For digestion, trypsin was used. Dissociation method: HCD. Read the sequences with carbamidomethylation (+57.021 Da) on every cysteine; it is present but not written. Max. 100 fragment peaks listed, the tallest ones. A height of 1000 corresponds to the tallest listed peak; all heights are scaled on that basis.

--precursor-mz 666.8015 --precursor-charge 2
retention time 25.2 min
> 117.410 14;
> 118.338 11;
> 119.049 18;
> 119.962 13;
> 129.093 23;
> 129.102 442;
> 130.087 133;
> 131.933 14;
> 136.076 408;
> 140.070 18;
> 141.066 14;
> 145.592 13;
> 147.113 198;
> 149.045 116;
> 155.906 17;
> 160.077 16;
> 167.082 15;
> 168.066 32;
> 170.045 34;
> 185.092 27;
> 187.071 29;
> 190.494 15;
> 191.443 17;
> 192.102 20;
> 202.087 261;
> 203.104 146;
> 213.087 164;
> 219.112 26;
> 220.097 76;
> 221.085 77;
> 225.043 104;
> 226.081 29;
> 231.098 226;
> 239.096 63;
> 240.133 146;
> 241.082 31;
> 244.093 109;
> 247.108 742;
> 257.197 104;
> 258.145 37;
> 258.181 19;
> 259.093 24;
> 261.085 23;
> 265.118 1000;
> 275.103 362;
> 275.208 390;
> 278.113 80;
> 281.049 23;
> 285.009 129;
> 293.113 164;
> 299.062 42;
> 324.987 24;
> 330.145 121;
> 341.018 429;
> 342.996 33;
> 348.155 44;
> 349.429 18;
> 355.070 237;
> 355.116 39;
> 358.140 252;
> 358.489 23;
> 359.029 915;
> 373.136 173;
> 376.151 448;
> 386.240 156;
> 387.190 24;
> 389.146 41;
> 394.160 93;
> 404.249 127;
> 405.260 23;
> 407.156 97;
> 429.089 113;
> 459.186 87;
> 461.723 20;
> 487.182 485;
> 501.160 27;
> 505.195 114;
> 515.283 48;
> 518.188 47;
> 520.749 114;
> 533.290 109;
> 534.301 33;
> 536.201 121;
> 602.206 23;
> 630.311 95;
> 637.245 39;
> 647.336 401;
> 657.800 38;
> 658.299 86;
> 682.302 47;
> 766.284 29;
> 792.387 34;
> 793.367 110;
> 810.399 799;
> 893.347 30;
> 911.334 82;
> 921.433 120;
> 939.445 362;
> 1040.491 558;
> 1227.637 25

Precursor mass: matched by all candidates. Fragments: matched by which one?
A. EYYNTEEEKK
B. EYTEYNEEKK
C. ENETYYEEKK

Chosen: B (EYTEYNEEKK).

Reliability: 0.99
Peak identities: 265.118 -> a2; 810.399 -> y6; 1040.491 -> y8; 376.151 -> b3-H2O; 129.102 -> y1-H2O; 136.076 -> immonium Y; 647.336 -> y5; 275.208 -> y2; 275.103 -> b2-H2O; 939.445 -> y7; 231.098 -> internal-TE; 147.113 -> y1; 373.136 -> internal-NEE; 213.087 -> internal-TE-H2O; 293.113 -> b2; 386.240 -> y3-H2O; 240.133 -> internal-EK-H2O; 203.104 -> internal-TE-CO; 130.087 -> y1-NH3; 404.249 -> y3; 536.201 -> internal-EYNE; 921.433 -> y7-H2O; 505.195 -> b4-H2O; 520.749 -> y8 2+; 793.367 -> y6-NH3; 244.093 -> internal-NE; 533.290 -> y4; 257.197 -> y2-H2O; 407.156 -> internal-EYN; 630.311 -> y5-NH3; 394.160 -> b3; 911.334 -> b7-H2O; 278.113 -> internal-YN; 515.283 -> y4-H2O; 389.146 -> internal-EYN-H2O; 657.800 -> parent-H2O 2+; 258.145 -> internal-EK; 792.387 -> y6-H2O; 241.082 -> internal-EE-H2O; 226.081 -> internal-NE-H2O; 387.190 -> internal-EEK; 259.093 -> internal-EE; 258.181 -> y2-NH3